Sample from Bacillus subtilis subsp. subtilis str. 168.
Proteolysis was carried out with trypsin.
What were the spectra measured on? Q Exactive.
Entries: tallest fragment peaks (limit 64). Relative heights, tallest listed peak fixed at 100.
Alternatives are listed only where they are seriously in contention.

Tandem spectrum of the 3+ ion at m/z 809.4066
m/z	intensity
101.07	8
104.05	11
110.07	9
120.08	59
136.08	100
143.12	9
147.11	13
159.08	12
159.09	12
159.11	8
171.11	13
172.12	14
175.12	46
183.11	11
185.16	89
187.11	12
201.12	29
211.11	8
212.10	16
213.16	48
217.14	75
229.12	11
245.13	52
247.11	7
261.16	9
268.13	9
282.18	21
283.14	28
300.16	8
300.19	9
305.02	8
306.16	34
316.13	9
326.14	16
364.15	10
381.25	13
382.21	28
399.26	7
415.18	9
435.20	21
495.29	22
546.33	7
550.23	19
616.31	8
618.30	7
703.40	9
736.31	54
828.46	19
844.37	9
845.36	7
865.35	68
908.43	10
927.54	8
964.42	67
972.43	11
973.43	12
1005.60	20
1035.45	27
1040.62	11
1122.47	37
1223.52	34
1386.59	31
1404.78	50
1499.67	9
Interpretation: LVSVFPNAVIYTSAVEWDEMR
Match confidence: 0.99
PTMs: none
Intensity explained: 73%
Bond coverage: 17 of 20
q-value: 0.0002
Organism: Bacillus subtilis
Observed mass: 2425.198 Da
Residues whose order the peaks leave open: L1-V2, P6-A8
Peak labels:
104.05 → imm. M
120.08 → imm. F
136.08 → imm. Y
143.12 → AV-CO internal
159.08 → SA internal
159.09 → imm. W
159.11 → VS-CO internal
171.11 → AV internal
175.12 → y1
185.16 → a2
187.11 → VS internal
201.12 → VE-CO internal
211.11 → VE-H2O internal
212.10 → PN internal
213.16 → b2
229.12 → VE internal
282.18 → b3-H2O
283.14 → PNA internal
300.16 → AVE internal
300.19 → b3
306.16 → y2
316.13 → EW internal
381.25 → b4-H2O
382.21 → PNAV internal
399.26 → b4
435.20 → y3
495.29 → PNAVI internal
546.33 → b5
550.23 → y4
736.31 → y5
828.46 → b8
865.35 → y6
927.54 → b9
964.42 → y7
1035.45 → y8
1040.62 → b10
1122.47 → y9
1223.52 → y10
1386.59 → y11
1499.67 → y12